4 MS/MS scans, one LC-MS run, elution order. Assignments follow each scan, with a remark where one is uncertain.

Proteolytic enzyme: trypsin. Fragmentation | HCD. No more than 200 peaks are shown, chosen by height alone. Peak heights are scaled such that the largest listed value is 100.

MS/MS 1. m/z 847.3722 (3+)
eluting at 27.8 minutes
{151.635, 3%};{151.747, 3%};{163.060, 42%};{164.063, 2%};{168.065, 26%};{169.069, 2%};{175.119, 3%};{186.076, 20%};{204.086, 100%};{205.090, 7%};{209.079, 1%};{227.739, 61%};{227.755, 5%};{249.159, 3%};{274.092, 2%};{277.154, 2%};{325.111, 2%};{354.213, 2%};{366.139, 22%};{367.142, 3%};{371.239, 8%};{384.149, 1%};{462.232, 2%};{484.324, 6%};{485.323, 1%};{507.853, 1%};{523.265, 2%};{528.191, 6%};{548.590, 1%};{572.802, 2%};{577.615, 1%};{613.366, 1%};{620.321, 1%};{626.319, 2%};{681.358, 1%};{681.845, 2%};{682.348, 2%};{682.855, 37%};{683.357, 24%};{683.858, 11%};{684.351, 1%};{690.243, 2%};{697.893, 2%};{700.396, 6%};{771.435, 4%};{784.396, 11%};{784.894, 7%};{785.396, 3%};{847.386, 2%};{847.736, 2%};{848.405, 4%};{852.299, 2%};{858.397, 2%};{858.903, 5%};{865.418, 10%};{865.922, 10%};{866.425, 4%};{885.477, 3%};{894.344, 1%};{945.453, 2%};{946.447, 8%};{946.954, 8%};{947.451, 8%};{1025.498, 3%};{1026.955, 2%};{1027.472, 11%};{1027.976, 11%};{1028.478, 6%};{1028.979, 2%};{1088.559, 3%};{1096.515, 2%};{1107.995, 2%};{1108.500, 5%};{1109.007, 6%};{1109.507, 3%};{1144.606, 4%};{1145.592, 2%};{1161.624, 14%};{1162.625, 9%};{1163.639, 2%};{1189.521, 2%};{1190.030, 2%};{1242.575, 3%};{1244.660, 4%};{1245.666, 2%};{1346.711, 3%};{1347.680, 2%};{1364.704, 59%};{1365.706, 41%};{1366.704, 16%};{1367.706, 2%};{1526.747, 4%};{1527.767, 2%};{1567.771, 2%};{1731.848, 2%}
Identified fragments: 175.12: y1 +R; 371.24: y3 +PV; 484.32: y4 +L; 613.37: y5 +E; 700.40: y6 +S; 771.44: y7 +A; 885.48: y8 +N; 277.15: b2 +IY; 462.23: b4 +NA; 354.21: y3-NH3; 249.16: a2; 168.07: HexNAc-2H2O; 186.08: HexNAc-H2O; 204.09: HexNAc; 366.14: HexHexNAc; 523.27: Y2³⁺; 528.19: Hex2HexNAc; 682.86: Y1²⁺; 784.40: Y2²⁺; 865.42: Y3²⁺; 946.45: Y4²⁺; 1027.47: Y5²⁺; 1161.62: Y0; 1364.70: Y1; 1567.77: Y2; 169.07: HexNAc-2H2O M+1; 205.09: HexNAc M+1; 367.14: HexHexNAc M+1; 485.32: y4 M+1; 683.36: Y1²⁺ M+1; 683.86: Y1²⁺ M+2; 784.89: Y2²⁺ M+1; 785.40: Y2²⁺ M+2; 865.92: Y3²⁺ M+1; 866.43: Y3²⁺ M+2; 946.95: Y4²⁺ M+1; 947.45: Y4²⁺ M+2; 1027.98: Y5²⁺ M+1; 1028.48: Y5²⁺ M+2; 1028.98: Y5²⁺ M+3; 1162.63: Y0 M+1; 1365.71: Y1 M+1; 1366.70: Y1 M+2; 1367.71: Y1 M+3
Best match: IYN[+1378.4757]ASELPVR
Estimated confidence: 0.90

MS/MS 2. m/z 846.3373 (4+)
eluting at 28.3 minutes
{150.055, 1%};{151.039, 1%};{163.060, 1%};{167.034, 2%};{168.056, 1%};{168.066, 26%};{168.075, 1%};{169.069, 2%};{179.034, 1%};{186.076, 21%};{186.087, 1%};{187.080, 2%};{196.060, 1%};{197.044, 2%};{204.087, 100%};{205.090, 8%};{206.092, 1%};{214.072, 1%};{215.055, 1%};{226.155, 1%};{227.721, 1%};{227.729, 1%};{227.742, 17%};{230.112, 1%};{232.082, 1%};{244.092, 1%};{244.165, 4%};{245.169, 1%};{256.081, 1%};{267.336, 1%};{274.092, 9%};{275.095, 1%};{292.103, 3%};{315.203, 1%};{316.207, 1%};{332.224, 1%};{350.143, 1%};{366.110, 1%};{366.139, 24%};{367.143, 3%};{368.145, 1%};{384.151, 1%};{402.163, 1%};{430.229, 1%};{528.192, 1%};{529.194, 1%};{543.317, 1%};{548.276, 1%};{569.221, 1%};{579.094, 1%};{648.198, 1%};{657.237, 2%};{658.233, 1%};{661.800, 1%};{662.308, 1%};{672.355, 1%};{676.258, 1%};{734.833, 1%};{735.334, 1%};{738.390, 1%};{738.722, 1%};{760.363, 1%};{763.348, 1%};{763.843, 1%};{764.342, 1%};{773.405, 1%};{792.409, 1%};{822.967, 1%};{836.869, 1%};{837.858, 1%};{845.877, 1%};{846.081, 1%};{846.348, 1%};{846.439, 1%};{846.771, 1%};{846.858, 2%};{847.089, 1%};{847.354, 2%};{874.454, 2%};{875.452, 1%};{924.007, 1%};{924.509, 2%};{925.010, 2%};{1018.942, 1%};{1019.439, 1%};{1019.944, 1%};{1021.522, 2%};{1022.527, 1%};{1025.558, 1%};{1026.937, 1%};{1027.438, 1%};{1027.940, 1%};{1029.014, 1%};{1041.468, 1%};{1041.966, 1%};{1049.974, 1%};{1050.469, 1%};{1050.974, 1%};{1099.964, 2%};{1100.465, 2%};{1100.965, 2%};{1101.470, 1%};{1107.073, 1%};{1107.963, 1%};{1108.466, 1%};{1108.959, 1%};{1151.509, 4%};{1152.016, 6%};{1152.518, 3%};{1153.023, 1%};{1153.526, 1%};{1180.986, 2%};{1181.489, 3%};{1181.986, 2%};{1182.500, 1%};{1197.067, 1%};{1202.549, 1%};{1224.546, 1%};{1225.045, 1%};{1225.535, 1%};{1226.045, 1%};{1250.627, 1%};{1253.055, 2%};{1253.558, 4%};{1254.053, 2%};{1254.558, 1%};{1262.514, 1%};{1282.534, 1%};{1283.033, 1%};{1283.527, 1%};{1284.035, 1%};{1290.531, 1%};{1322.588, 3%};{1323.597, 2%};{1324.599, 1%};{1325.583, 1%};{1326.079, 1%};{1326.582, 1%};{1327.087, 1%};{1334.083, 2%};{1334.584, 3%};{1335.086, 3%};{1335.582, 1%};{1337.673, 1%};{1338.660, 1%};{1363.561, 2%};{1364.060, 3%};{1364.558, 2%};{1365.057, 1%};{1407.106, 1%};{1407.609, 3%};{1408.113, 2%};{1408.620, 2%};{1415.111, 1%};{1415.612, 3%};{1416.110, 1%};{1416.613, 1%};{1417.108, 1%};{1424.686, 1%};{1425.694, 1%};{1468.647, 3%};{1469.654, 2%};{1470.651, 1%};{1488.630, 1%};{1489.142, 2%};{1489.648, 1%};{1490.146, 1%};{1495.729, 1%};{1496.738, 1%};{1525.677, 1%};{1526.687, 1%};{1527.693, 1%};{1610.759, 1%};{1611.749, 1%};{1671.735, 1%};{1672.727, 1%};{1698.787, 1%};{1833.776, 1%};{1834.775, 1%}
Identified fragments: none
Best match: no reliable match

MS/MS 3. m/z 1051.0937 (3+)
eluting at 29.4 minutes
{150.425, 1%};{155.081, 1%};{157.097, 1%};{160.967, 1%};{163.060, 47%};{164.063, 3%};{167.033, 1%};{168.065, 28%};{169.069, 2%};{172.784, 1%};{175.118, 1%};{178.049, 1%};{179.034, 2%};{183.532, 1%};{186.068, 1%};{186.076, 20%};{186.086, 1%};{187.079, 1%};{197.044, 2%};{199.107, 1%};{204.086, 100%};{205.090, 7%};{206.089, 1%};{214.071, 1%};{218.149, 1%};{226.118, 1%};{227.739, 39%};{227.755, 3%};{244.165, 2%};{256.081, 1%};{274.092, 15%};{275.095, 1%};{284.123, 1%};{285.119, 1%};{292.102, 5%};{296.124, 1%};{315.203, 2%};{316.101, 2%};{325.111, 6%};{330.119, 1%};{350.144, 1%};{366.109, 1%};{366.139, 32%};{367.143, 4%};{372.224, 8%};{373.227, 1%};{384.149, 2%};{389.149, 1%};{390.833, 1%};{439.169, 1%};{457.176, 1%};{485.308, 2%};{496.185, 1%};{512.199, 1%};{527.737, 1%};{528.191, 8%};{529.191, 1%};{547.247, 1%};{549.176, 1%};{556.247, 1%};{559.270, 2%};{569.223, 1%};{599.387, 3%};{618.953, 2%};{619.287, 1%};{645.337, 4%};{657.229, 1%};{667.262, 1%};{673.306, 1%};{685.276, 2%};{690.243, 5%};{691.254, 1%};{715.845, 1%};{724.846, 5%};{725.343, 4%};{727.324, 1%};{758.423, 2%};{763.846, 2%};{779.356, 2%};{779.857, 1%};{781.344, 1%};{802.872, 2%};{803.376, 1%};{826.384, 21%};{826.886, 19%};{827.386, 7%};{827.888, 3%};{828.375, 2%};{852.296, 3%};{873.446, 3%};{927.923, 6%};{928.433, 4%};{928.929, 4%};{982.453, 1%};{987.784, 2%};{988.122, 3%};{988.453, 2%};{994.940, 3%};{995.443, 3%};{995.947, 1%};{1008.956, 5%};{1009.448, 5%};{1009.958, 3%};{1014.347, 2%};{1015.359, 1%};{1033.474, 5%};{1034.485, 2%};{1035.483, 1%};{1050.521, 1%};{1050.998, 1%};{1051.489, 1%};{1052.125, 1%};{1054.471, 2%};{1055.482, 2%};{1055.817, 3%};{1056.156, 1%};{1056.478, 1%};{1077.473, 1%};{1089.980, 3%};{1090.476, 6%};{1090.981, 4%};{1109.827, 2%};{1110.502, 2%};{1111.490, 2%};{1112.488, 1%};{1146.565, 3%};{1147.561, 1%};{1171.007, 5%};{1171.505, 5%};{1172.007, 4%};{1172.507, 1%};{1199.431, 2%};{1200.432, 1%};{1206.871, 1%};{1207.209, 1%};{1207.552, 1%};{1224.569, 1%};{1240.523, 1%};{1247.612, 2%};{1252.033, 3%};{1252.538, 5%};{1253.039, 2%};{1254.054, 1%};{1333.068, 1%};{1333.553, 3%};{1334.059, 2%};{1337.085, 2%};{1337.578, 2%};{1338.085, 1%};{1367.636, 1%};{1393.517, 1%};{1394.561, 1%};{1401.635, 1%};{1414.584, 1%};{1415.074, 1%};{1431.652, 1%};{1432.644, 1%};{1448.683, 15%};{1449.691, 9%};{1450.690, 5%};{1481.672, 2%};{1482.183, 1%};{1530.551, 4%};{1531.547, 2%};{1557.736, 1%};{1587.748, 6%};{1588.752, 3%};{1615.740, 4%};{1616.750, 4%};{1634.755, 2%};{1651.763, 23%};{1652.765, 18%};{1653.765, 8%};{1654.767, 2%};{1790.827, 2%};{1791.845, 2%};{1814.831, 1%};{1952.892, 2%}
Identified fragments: 315.20: y3 +PAK; 372.22: y4 +G; 485.31: y5 +I; 645.34: y6 +C[+57.0215]; 758.42: y7 +L; 873.45: y8 +D; 1033.47: y9 +C[+57.0215]; 1146.57: y10 +L; 1247.61: y11 +T; 1077.47: b9; 285.12: b3-H2O; 168.07: HexNAc-2H2O; 186.08: HexNAc-H2O; 204.09: HexNAc; 366.14: HexHexNAc; 528.19: Hex2HexNAc; 618.95: Y2³⁺; 724.85: Y0²⁺; 826.38: Y1²⁺; 927.92: Y2²⁺; 1008.96: Y3²⁺; 1089.98: Y4²⁺; 1171.01: Y5²⁺; 1448.68: Y0; 1651.76: Y1; 155.08: int GP; 226.12: int GPA; 389.15: int LC[+57.0215]D; 549.18: int C[+57.0215]DLC[+57.0215]; 169.07: HexNAc-2H2O M+1; 187.08: HexNAc-H2O M+1; 205.09: HexNAc M+1; 367.14: HexHexNAc M+1; 373.23: y4 M+1; 529.19: Hex2HexNAc M+1; 619.29: Y2³⁺ M+1; 725.34: Y0²⁺ M+1; 826.89: Y1²⁺ M+1; 827.39: Y1²⁺ M+2; 827.89: Y1²⁺ M+3; 928.43: Y2²⁺ M+1; 928.93: Y2²⁺ M+2; 1034.49: y9 M+1; 1035.48: y9 M+2; 1090.48: Y4²⁺ M+1; 1090.98: Y4²⁺ M+2; 1147.56: y10 M+1; 1171.51: Y5²⁺ M+1; 1172.01: Y5²⁺ M+2; 1172.51: Y5²⁺ M+3; 1449.69: Y0 M+1; 1450.69: Y0 M+2; 1652.77: Y1 M+1; 1653.77: Y1 M+2; 1654.77: Y1 M+3
Best match: NSTLC[+57.0215]DLC[+57.0215]IGPAK carrying about 1703 Da of N-glycan of unsettled composition
Estimated confidence: 0.90

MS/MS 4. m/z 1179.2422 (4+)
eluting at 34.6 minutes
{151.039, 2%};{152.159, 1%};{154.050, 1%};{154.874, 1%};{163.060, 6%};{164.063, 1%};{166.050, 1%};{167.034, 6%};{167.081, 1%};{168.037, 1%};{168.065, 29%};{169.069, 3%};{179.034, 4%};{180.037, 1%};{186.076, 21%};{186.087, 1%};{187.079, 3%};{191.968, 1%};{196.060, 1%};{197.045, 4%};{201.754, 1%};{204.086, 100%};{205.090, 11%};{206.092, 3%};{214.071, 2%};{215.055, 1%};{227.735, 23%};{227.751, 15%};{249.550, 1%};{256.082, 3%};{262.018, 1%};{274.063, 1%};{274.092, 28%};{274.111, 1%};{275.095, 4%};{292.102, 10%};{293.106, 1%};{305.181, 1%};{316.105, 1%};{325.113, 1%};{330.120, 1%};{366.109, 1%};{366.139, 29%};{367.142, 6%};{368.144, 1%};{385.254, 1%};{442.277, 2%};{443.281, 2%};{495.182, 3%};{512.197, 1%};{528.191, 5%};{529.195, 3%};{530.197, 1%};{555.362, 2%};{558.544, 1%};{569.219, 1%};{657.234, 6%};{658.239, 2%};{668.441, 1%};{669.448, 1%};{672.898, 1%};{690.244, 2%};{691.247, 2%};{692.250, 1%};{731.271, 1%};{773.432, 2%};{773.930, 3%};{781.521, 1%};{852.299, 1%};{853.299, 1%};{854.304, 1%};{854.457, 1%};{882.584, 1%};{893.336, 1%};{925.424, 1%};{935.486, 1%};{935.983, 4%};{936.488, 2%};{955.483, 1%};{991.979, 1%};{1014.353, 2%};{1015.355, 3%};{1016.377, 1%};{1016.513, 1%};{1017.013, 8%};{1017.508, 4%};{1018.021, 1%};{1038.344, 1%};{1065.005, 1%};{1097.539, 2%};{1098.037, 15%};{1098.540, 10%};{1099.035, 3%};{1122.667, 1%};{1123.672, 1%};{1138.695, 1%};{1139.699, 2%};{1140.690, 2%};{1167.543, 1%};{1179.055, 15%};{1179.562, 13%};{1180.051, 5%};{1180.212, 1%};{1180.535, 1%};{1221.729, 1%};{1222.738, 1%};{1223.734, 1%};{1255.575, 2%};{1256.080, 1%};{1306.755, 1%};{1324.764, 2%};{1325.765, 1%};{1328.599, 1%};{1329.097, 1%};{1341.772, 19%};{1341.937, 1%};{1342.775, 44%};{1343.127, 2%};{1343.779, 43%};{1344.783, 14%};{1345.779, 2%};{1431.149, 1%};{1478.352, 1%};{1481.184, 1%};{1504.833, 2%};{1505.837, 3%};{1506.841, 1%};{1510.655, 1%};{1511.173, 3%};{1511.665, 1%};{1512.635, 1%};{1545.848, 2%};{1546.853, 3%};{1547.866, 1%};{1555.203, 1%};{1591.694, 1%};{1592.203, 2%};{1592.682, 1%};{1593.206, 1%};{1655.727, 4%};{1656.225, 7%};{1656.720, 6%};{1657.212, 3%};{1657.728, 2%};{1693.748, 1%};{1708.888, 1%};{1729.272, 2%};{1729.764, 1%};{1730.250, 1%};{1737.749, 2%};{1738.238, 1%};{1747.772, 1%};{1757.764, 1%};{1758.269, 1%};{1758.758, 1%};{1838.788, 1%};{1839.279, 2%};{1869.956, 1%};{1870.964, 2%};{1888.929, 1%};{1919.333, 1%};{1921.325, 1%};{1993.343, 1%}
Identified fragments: 442.28: y4; 555.36: y5 +L; 168.07: HexNAc-2H2O; 186.08: HexNAc-H2O; 204.09: HexNAc; 274.09: NeuAc-H2O; 292.10: NeuAc; 366.14: HexHexNAc; 512.20: HexHexNAcFuc; 528.19: Hex2HexNAc; 657.23: HexHexNAcNeuAc; 1138.70: Y0; 1341.77: Y1; 186.09: int NA; 169.07: HexNAc-2H2O M+1; 187.08: HexNAc-H2O M+1; 205.09: HexNAc M+1; 206.09: HexNAc M+2; 275.10: NeuAc-H2O M+1; 293.11: NeuAc M+1; 367.14: HexHexNAc M+1; 368.14: HexHexNAc M+2; 529.20: Hex2HexNAc M+1; 530.20: Hex2HexNAc M+2; 658.24: HexHexNAcNeuAc M+1
Best match: AN[+3575.2695]ATLLLGPLR
Estimated confidence: 0.90